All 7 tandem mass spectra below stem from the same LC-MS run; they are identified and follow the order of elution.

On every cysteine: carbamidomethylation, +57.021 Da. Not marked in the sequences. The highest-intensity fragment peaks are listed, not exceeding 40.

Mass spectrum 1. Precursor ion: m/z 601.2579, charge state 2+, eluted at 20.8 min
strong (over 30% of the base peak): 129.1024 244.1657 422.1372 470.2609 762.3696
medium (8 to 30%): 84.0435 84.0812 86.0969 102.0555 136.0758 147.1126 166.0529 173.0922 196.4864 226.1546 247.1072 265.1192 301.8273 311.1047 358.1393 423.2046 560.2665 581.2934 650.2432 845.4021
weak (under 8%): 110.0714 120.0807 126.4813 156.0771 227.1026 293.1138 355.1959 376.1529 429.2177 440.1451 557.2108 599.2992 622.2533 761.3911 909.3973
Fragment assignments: 147.1126 (y1+), 244.1657 (y2+), 470.2609 (y4+), 599.2992 (y5+), 762.3696 (y6+), 909.3973 (y7+), 293.1138 (b2+), 440.1451 (b3+), 129.1024 (y1-H2O+), 226.1546 (y2-H2O+), 355.1959 (y3-H2O+), 581.2934 (y5-H2O+), 845.4021 (y7-CH4SO+), 376.1529 (b3-CH4SO+), 422.1372 (b3-H2O+), 102.0555 (a1+), 265.1192 (a2+), 227.1026 (EP internal), 311.1047 (YM[+15.9949] internal), 84.0435 (immonium E-H2O), 84.0812 (immonium K-NH3), 136.0758 (immonium Y)
Proposed peptide: EYM[+15.9949]YEPEPK
How sure: 99%

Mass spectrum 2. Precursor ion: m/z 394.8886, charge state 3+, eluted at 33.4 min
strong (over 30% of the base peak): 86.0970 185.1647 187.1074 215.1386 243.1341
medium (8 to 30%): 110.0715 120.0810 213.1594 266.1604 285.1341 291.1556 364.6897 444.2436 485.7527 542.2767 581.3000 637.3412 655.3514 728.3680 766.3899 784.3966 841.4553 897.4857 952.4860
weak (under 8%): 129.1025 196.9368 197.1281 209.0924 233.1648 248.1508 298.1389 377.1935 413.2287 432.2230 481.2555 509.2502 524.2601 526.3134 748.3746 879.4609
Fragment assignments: 187.1074 (y2+), 444.2436 (y4+), 581.3000 (y5+), 291.1556 (y5++), 728.3680 (y6+), 364.6897 (y6++), 841.4553 (y7+), 485.7527 (y8++), 213.1594 (b2+), 298.1389 (y3-H2O+), 952.4860 (y8-H2O+), 185.1647 (a2+), 215.1386 (IE-CO internal), 243.1341 (IE internal), 266.1604 (HK internal), 285.1341 (FH internal), 413.2287 (FHK internal), 526.3134 (LFHK internal), 86.0970 (immonium L/I), 110.0715 (immonium H), 120.0810 (immonium F)
Proposed peptide: VIELFHKEPA
How sure: 99%

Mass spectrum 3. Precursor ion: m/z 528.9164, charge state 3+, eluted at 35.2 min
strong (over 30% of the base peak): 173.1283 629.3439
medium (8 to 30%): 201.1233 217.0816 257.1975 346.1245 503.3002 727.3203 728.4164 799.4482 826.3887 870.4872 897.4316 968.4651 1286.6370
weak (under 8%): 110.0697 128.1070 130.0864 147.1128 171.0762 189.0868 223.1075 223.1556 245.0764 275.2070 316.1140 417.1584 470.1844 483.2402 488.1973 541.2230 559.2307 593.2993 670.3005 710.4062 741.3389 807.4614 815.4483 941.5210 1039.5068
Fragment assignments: 147.1128 (y1+), 275.2070 (y2+), 503.3002 (y4+), 670.3005 (y5+), 727.3203 (y6+), 826.3887 (y7+), 897.4316 (y8+), 968.4651 (y9+), 1039.5068 (y10+), 201.1233 (b2+), 130.0864 (y1-NH3+), 257.1975 (y2-H2O+), 629.3439 (y6-H3PO4+), 728.4164 (y7-H3PO4+), 799.4482 (y8-H3PO4+), 870.4872 (y9-H3PO4+), 941.5210 (y10-H3PO4+), 593.2993 (y12-H3PO4++), 1286.6370 (y13-H3PO4+), 741.3389 (b8-H2O+), 173.1283 (a2+), 189.0868 (TD-CO internal), 217.0816 (TD internal), 245.0764 (DE internal), 316.1140 (DEA internal), 346.1245 (TDE internal), 417.1584 (TDEA internal)
Proposed peptide: SLTDEAAAVGS[+79.9663]PMKK
How sure: 99%

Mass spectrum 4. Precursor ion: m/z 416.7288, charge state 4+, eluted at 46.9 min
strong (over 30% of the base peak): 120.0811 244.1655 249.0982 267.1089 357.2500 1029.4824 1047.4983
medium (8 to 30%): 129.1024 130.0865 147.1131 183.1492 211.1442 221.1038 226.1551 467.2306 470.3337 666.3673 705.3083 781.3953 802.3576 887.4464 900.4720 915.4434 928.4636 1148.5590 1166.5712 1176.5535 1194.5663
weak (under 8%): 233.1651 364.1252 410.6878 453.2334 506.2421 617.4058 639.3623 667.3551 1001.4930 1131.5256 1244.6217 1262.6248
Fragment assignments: 147.1131 (y1+), 244.1655 (y2+), 357.2500 (y3+), 470.3337 (y4+), 617.4058 (y5+), 267.1089 (b2+), 410.6878 (b7++), 467.2306 (b8++), 1047.4983 (b9+), 1194.5663 (b10+), 129.1024 (y1-H2O+), 130.0865 (y1-NH3+), 226.1551 (y2-H2O+), 249.0982 (b2-H2O+), 364.1252 (b3-H2O+), 705.3083 (b6-H2O+), 802.3576 (b7-H2O+), 915.4434 (b8-H2O+), 1029.4824 (b9-H2O+), 1176.5535 (b10-H2O+), 1166.5712 (a10+), 183.1492 (PI-CO internal), 211.1442 (PI internal), 120.0811 (immonium F)
Proposed peptide: EHN[+0.9840]GQRPINFLLPK
How sure: 90%
Close rivals: EHNGQ[+0.9840]RPINFLLPK [5%]

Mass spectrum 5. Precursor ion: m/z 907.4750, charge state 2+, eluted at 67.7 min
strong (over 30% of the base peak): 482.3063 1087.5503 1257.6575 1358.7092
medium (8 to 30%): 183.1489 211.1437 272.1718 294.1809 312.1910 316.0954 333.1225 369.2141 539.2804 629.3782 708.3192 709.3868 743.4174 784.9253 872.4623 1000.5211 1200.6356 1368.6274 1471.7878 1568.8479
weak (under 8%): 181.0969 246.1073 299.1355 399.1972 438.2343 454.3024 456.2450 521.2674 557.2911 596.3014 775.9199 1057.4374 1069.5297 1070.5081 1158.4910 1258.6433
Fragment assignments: 272.1718 (y2+), 482.3063 (y4+), 629.3782 (y5+), 743.4174 (y6+), 872.4623 (y7+), 1000.5211 (y8+), 1087.5503 (y9+), 1200.6356 (y10+), 1257.6575 (y11+), 1358.7092 (y12+), 1471.7878 (y13+), 1568.8479 (y14+), 784.9253 (y14++), 246.1073 (b3+), 456.2450 (b5+), 557.2911 (b6+), 775.9199 (y14-H2O++), 438.2343 (b5-H2O+), 539.2804 (b6-H2O+), 596.3014 (b7-H2O+), 709.3868 (b8-H2O+), 183.1489 (PL-CO internal), 211.1437 (PL internal), 294.1809 (TPL-H2O internal), 312.1910 (TPL internal), 369.2141 (GTPL internal)
Proposed peptide: SGTPLTGISQENFPLPR
How sure: 99%

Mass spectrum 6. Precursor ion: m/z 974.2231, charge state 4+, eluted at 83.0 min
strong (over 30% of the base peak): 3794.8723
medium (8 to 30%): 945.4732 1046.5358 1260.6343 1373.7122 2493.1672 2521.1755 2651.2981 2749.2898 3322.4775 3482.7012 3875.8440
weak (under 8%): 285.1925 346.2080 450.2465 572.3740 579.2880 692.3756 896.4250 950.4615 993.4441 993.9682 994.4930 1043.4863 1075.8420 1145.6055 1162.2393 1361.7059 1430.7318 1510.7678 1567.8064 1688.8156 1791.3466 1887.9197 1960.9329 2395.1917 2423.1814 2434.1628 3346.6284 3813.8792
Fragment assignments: 346.2080 (y3+), 572.3740 (y5+), 945.4732 (y8+), 1046.5358 (y9+), 1145.6055 (y10+), 1260.6343 (y11+), 1373.7122 (y12+), 1510.7678 (y13+), 1567.8064 (y14+), 1791.3466 (y31++), 3794.8723 (y34+), 450.2465 (b5+), 579.2880 (b6+), 692.3756 (b7+), 1361.7059 (b13+), 993.4441 (b18++), 2521.1755 (b23+), 2749.2898 (b25+), 3322.4775 (b30+), 3346.6284 (y30-H3PO4+), 1430.7318 (b14-H3PO4+), 1688.8156 (b16-H3PO4+), 1887.9197 (b18-H3PO4+), 2423.1814 (b23-H3PO4+), 2651.2981 (b25-H3PO4+), 2493.1672 (a23+)
Proposed peptide: VGGVHEIGLDRIDS[+79.9663]EEAQVIEGHLDVTEEDLLQAK
How sure: 95%

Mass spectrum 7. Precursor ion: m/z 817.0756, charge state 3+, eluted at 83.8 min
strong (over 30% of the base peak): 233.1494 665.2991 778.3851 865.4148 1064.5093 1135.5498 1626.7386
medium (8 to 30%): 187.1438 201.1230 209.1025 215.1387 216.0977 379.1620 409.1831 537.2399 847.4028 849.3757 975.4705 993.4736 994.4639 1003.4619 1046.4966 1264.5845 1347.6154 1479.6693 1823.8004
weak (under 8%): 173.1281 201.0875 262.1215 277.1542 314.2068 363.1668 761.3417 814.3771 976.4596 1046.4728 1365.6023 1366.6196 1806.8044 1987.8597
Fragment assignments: 233.1494 (y2+), 209.1025 (b2+), 409.1831 (b4+), 537.2399 (b5+), 665.2991 (b6+), 778.3851 (b7+), 865.4148 (b8+), 993.4736 (b9+), 1064.5093 (b10+), 1135.5498 (b11+), 1264.5845 (b12+), 1479.6693 (b14+), 1626.7386 (b15+), 215.1387 (y2-H2O+), 314.2068 (y3-H2O+), 847.4028 (b8-H2O+), 975.4705 (b9-H2O+), 1046.4966 (b10-H2O+), 1347.6154 (b13-H2O+), 1987.8597 (b18-NH3+), 173.1281 (LS-CO internal), 201.0875 (AE internal), 201.1230 (LS internal), 216.0977 (SQ internal), 277.1542 (YL internal), 363.1668 (TNF internal), 379.1620 (SQY internal)
Proposed peptide: HAAEQQLSQAAETNFSQYLVTL
How sure: 99%

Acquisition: Taxon: Sordaria macrospora. Sample details: strain: R19027 (wild type); genotype: wild type; genome: PRJNA391581; material: mycelium; time: 7 days; medium: BMM liquid medium; method: trypsin digestion, pH 8. Enzyme used for proteolysis: trypsin.